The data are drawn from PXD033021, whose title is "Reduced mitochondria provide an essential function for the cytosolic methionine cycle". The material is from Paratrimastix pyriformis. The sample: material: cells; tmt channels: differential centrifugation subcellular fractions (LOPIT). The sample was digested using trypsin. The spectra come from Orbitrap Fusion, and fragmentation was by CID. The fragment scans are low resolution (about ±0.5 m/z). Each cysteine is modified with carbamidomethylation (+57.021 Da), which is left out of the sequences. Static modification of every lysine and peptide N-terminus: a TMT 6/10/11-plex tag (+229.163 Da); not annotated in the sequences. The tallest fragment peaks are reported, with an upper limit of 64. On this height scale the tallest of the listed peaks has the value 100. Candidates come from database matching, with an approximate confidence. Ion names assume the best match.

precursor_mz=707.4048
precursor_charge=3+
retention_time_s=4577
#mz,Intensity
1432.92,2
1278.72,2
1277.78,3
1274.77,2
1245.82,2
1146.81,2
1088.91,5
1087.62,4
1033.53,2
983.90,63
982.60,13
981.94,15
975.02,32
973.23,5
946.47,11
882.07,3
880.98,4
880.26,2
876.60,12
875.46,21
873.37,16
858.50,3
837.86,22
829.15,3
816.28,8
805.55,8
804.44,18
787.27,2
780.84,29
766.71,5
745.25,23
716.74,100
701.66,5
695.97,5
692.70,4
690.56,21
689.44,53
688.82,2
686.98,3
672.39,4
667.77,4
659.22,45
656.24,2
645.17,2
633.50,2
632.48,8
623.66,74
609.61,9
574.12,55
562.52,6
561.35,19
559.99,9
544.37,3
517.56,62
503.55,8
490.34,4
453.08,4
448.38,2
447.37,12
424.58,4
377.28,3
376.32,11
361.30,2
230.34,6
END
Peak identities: 376.32 is y1 +K | 447.37 is y2 +A | 561.35 is y3 +N | 632.48 is y4 +A | 689.44 is y5 +G | 804.44 is y6 +D | 875.46 is y7 +A | 1087.62 is y9 +IV | 816.28 is y12++ +KGE | 880.98 is y13++ +E | 361.30 is b1 +M | 490.34 is b2 +E | 1033.53 is b5 +KGE | 517.56 is b5++ | 574.12 is b6++ +I | 1245.82 is b7 +V | 623.66 is b7++ | 659.22 is b8++ +A | 716.74 is b9++ +D | 745.25 is b10++ +G | 780.84 is b11++ +A | 837.86 is b12++ +N | 873.37 is b13++ +A | 672.39 is y5-NH3 | 858.50 is y7-NH3 | 377.28 is y1 isotope | 448.38 is y2 isotope | 562.52 is y3 isotope | 633.50 is y4 isotope | 690.56 is y5 isotope | 805.55 is y6 isotope
Best hit: MEKGEIVADGANAK - 99%
Mods: only the fixed ones | Elemental formula: C83[13C]12H161N20[15N]3O28S | Theoretical neutral mass: 2119.1916 Da | Precursor mass error: +0.5 ppm | Matched intensity: 72% | Bonds covered: 11 of 13 | Protein match: 60S ribosomal protein L10 (PAPYR_5334, A0ABQ8UHV8) | Residues: 185-198 | Observed mass: 2119.193 Da | Order not shown by the fragments: K3-E5